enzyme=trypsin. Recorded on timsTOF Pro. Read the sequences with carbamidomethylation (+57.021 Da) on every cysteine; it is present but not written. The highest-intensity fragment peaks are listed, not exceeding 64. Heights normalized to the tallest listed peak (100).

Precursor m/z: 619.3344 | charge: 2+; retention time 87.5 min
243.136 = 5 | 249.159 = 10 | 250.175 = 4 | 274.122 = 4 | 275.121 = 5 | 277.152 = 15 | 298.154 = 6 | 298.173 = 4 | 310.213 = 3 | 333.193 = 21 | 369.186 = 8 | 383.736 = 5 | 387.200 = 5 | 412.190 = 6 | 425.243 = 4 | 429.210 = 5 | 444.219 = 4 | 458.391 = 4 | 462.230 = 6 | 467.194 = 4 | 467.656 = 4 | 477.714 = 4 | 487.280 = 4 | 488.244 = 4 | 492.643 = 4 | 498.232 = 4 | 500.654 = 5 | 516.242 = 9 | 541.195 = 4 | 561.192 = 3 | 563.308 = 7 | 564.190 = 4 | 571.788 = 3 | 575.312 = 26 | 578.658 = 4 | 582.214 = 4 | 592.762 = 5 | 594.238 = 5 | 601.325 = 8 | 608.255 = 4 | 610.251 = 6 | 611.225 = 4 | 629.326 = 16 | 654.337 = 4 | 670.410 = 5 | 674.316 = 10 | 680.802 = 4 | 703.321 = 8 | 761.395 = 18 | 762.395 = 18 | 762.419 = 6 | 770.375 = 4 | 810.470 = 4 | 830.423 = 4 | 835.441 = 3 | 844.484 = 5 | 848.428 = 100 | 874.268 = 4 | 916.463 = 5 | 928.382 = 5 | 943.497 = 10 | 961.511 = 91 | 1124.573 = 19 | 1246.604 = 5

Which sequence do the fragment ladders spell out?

The precursor, m/z 619.3344 with charge state 2+, has neutral mass 1236.654 Da.

For the y series, read from the C-terminus and start from water plus a proton (19.018):
y2 333.193: +314.175 = a gap, perhaps K + W
y3 462.230: +129.037 = E
y4 575.312: +113.082 = L/I
y5 761.395: +186.083 = W
y6 848.428: +87.033 = S
y7 961.511: +113.083 = L/I
y8 1124.573: +163.062 = Y
Beyond the last y ion, up to the whole peptide (MH+): 113.09 = L/I

These singly charged ions give only part of the sequence: LYLSWLE{314.175}. Any L could be I.

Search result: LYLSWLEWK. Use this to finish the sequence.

WK weighs 314.174, for the gap of 314.175.
Whole peptide: calculated 1236.654 Da, measured 1236.654.

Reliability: secure
Annotation: 848.43 = y6+ | 961.51 = y7+ | 575.31 = y4+ | 333.19 = y2+ | 1124.57 = y8+ | 761.40 = y5+ | 277.15 = b2+ | 249.16 = a2+ | 943.50 = y7-H2O+ | 516.24 = int. SWLE | 462.23 = y3+ | 387.20 = int. LSW | 429.21 = int. WLE | 830.42 = y6-H2O+ | 444.22 = y3-H2O+